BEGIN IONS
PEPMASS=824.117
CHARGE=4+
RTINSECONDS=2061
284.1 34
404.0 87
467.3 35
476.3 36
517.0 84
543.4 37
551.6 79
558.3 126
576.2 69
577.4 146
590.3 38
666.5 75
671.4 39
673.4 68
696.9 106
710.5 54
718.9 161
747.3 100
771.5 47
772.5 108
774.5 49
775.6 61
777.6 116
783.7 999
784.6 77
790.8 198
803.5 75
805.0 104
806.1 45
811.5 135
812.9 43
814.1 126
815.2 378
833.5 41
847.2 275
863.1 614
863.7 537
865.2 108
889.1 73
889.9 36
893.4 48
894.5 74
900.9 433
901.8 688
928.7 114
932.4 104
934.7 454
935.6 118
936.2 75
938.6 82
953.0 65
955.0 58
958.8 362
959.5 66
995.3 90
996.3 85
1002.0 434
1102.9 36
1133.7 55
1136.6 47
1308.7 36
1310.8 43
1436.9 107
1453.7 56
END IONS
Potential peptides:
1) EYEATLEEC(pam)C(cam)AKDDPHAC(cam)YSTVFDKLK, 35%
2) anything else, 65%
Fragment annotation: 404.0 is b3-H2O, 576.2 is b5-H2O, 666.5 is y11²⁺, 774.5 is y13-H2O²⁺, 783.7 is y13²⁺, 833.5 is y7-NH3, 863.1 is y21³⁺, 865.2 is b14²⁺, 900.9 is y22³⁺, 934.7 is y23³⁺, 1436.9 is y24²⁺, 1453.7 is b24²⁺

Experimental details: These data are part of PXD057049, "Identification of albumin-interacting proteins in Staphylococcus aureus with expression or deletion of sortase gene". Sample source (organism): Staphylococcus aureus. Recorded for this sample: genotype: wild type; treatment: albumin bait; extract: albumin pull-down. The protease used was trypsin. The instrument was LTQ Orbitrap Elite, and the fragmentation method was CID. The fragment scans are low resolution (about ±0.5 m/z).